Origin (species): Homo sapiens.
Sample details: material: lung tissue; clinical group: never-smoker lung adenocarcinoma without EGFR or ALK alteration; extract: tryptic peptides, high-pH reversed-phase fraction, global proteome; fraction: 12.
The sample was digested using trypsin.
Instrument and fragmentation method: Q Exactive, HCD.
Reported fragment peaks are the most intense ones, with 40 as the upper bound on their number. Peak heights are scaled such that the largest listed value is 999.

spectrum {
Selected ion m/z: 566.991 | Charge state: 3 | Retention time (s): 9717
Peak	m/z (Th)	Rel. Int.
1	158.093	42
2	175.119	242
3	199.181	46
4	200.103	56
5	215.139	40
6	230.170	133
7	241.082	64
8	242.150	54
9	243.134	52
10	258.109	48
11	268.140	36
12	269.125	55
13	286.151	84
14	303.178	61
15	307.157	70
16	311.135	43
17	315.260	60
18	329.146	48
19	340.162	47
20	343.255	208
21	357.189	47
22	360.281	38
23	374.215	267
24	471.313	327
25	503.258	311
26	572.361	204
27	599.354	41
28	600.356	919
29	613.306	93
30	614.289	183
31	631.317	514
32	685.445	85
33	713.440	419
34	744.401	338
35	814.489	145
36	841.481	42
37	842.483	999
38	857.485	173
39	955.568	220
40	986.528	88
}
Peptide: [TMT6plex]-LQELELLQEAQR
Confidence: 0.99
Also possible: none close
PTMs: a TMT 6/10/11-plex tag on the N-terminus; Elemental formula: C71[13C]4H128N19[15N]O24; Protein: Differentially expressed in FDCP 6 homolog (DEF6, Q9H4E7); Residues: 361-372; Protein's organism: Homo sapiens; Observed mass: 1697.951 Da
Fragment matches: 158.093 y1-NH3; 175.119 y1; 200.103 internal-AQ; 215.139 internal-EL-CO; 230.170 cleaved tag; 242.150 internal-LQ; 243.134 internal-EL; 258.109 internal-QE; 286.151 y2-NH3; 303.178 y2; 307.157 y5-H2O(2+); 311.135 internal-QEA-H2O; 315.260 a1; 329.146 internal-QEA; 343.255 b1; 357.189 y3-NH3; 374.215 y3; 471.313 b2; 503.258 y4; 572.361 a3; 600.356 b3; 613.306 y5-H2O; 614.289 y5-NH3; 631.317 y5; 685.445 a4; 713.440 b4; 744.401 y6; 814.489 a5; 842.483 b5; 857.485 y7; 955.568 b6; 986.528 y8